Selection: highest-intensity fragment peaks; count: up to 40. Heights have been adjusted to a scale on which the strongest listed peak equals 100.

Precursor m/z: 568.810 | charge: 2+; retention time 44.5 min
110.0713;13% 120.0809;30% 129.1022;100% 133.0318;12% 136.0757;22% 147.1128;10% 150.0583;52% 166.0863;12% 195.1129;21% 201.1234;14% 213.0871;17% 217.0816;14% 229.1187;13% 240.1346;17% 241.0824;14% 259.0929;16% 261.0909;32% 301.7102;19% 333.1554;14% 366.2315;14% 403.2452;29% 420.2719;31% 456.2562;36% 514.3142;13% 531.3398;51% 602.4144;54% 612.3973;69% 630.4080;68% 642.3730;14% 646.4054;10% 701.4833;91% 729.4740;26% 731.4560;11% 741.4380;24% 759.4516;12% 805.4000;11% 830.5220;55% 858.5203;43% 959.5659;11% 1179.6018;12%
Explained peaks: {"y1": 150.0583, "b3": 403.2452, "b4": 531.3398, "b5": 630.4080, "b6": 729.4740, "b7": 858.5203, "y2-18": 261.0909, "b4-17": 514.3142, "b5-18": 612.3973, "a5": 602.4144, "a6": 701.4833, "a7": 830.5220, "Imm-F": 120.0809}
Call: RVFKVVEEM
Match confidence: firm, 99%
Close rivals: none
Elemental formula: C51H85N13O14S | Intensity explained: 54% | Backbone bonds with an ion: 6 of 8 | Protein: Acidic fibroblast growth factor intracellular-binding protein (FIBP, O43427) | Position in protein: 143-151 | Precursor neutral mass: 1135.605 Da | Order not fixed by the main ion series: R1-F3

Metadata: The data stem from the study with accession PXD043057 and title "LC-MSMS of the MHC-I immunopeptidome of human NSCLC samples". Biological source: Homo sapiens. Frozen tumor tissue homogenized in CHAPS lysis buffer; MHC I complexes immunoprecipitated with W6/32 antibody beads, acid-eluted, peptides desalted on C18 stage tips; label-free nanoLC-MS/MS (C18, positive mode) on Q Exactive HF or Orbitrap Exploris 480. Sample details: material: lung tumor tissue; clinical group: non-small cell lung carcinoma; extract: MHC class I immunoprecipitation (W6/32), eluted peptides. Which protease was used? None; the peptides were measured undigested.